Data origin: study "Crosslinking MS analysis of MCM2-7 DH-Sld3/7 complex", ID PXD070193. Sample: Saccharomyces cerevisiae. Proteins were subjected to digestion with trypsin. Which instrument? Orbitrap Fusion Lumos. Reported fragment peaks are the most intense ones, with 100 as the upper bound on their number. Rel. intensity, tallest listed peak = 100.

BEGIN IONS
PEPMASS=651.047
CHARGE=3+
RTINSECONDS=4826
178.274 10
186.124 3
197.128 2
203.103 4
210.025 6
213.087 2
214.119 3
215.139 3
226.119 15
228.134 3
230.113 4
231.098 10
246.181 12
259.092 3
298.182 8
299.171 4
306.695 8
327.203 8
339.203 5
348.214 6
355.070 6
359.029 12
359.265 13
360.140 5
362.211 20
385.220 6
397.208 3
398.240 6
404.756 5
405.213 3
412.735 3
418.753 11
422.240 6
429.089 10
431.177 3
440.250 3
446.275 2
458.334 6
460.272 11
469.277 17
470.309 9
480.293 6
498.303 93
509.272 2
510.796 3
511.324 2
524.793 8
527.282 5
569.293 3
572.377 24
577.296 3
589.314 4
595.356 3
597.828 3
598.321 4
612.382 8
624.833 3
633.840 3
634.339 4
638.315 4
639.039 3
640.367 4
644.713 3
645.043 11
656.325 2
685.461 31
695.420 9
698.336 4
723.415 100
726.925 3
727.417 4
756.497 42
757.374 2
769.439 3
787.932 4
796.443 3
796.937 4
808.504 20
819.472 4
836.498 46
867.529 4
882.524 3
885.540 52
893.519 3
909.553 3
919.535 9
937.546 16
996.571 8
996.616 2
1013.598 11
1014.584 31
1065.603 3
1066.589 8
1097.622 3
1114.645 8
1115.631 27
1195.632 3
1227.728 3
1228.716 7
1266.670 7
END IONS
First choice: ERVIPQLTQ[Deamidated]EAINVIVK
Probability correct: 0.98
Runners-up: none in contention
Molecular formula: C87H151N23O27
Source protein: DNA replication licensing factor MCM3 (MCM3, P24279)
Organism: Saccharomyces cerevisiae
Neutral mass: 1950.119 Da
Peak labels:
| m/z | ion |
|---|---|
| 246.18 | y(2) |
| 359.27 | y(3) |
| 458.33 | y(4) |
| 572.38 | y(5) |
| 685.46 | y(6) |
| 756.50 | y(7) |
| 885.54 | y(8) |
| 1014.58 | y(9) |
| 1115.63 | y(10) |
| 1228.72 | y(11) |
| 727.42 | y(13)++ |
| 385.22 | b(3) |
| 498.30 | b(4) |
| 595.36 | b(5) |
| 298.18 | b(5)++ |
| 723.42 | b(6) |
| 362.21 | b(6)++ |
| 836.50 | b(7) |
| 418.75 | b(7)++ |
| 937.55 | b(8) |
| 469.28 | b(8)++ |
| 1066.59 | b(9) |
| 1195.63 | b(10) |
| 598.32 | b(10)++ |
| 1266.67 | b(11) |
| 633.84 | b(11)++ |
| 796.94 | b(14)++ |
| 867.53 | y(8)-H2O |
| 996.57 | y(9)-H2O |
| 1097.62 | y(10)-H2O |
| 480.29 | b(4)-H2O |
| 819.47 | b(7)-NH3 |
| 919.54 | b(8)-H2O |
| 460.27 | b(8)-H2O++ |
| 524.79 | b(9)-H2O++ |
| 589.31 | b(10)-H2O++ |
| 624.83 | b(11)-H2O++ |
| 787.93 | b(14)-H2O++ |
| 470.31 | a(4) |
| 695.42 | a(6) |
| 808.50 | a(7) |
| 909.55 | a(8) |
| 645.04 | p-H2O+++ |
| 186.12 | internal-NV-CO |
| 197.13 | internal-LT-H2O |
| 203.10 | internal-TQ[Deamidated]-CO |
| 213.09 | internal-TQ[Deamidated]-H2O |
| 214.12 | internal-NV |
| 215.14 | internal-LT |
| 226.12 | internal-PQ |
| 228.13 | internal-IN |
| 231.10 | internal-TQ[Deamidated] |
| 259.09 | internal-Q[Deamidated]E |
| 299.17 | internal-AIN |
| 327.20 | internal-INV |
| 339.20 | internal-IPQ |
| 360.14 | internal-TQ[Deamidated]E |
| 398.24 | internal-AINV |
| 431.18 | internal-TQ[Deamidated]EA |
| 440.25 | internal-PQLT |
| 569.29 | internal-PQLTQ[Deamidated] |
| 698.34 | internal-PQLTQ[Deamidated]E |
| 634.34 | b(11)++ isotope |